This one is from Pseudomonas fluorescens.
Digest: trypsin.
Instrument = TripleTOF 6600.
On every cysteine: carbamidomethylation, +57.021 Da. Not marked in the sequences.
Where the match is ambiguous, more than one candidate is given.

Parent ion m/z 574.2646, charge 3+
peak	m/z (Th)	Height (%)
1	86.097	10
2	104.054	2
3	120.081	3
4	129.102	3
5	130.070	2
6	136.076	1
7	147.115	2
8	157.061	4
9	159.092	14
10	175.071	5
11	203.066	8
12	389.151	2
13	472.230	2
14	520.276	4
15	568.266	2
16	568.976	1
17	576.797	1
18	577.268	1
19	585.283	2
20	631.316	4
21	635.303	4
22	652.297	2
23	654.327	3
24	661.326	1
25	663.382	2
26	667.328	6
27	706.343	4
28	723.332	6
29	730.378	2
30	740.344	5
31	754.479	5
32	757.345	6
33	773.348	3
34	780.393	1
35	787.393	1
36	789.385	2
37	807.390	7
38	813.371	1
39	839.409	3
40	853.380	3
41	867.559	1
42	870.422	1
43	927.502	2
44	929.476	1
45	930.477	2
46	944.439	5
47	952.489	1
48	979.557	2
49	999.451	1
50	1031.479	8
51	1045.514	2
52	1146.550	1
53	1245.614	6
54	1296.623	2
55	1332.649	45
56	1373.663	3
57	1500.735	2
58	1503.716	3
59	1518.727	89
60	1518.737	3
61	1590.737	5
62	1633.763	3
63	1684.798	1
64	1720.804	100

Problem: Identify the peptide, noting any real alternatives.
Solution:
1) SDWSTLSHTADMLEK - 0.99

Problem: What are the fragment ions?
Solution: y1 147.115, y4 520.276, y5 635.303, y6 706.343, y7 807.390, y8 944.439, y9 1031.479, y11 1245.614, y12 1332.649, y13 1518.727, y14 1633.763, b2 203.066, b3 389.151, b13++ 723.332, y1-H2O 129.102, y2-NH3++ 130.070, y7-H2O 789.385, y13-H2O 1500.735, a2 175.071, prec-H2O+++ 568.266, immonium L/I 86.097, immonium M 104.054, immonium W 159.092

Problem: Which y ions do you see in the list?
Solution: y1, y4, y5, y6, y7, y8, y9, y11, y12, y13 and y14.

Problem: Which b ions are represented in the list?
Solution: b2, b3 and b13.

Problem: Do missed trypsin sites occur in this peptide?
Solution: None.

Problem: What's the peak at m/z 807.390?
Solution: m/z 807.390 represents y7, namely the last 7 residues (TADMLEK), charge 1+.